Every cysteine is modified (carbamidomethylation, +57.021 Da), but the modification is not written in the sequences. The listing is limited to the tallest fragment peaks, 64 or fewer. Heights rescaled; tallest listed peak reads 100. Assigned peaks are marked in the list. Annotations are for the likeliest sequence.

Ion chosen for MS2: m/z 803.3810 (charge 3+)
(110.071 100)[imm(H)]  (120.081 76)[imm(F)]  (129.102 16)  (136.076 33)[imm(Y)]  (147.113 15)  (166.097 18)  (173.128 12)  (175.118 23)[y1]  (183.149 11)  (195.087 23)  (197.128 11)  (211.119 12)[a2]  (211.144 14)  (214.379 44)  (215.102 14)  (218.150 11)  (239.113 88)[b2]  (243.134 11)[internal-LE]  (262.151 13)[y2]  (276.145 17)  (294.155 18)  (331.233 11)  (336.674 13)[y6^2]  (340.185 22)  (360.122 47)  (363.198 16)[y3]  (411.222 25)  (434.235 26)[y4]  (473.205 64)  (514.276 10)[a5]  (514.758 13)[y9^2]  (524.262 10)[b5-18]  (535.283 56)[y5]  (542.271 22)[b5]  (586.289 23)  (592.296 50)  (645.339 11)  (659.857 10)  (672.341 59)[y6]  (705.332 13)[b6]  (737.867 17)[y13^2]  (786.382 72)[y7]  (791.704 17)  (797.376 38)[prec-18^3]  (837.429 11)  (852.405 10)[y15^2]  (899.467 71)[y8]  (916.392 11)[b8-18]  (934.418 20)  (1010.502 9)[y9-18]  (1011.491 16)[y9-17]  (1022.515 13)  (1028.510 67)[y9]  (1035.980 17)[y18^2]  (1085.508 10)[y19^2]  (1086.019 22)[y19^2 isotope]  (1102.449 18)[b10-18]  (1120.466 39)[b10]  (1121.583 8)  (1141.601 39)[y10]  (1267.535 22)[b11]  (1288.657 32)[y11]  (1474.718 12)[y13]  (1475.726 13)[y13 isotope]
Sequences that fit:
- HTVGFYNDGEFLELNHTATSR, low
- HTVGFYNDGEFIELNHTATSR, low

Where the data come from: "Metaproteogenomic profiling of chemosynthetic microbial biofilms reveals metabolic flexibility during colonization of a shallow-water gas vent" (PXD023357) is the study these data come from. The sample: organism: microbial mat metagenome (Epsilon- and Gammaproteobacteria); material: filamentous microbial biofilm; setting: shallow-water marine gas vent, about 3 m depth; extract: total protein, Laemmli buffer and urea, in-gel trypsin digest; method: label-free nanoLC-MS/MS, C18, Q Exactive HF, data-dependent acquisition. Proteins were subjected to digestion with trypsin.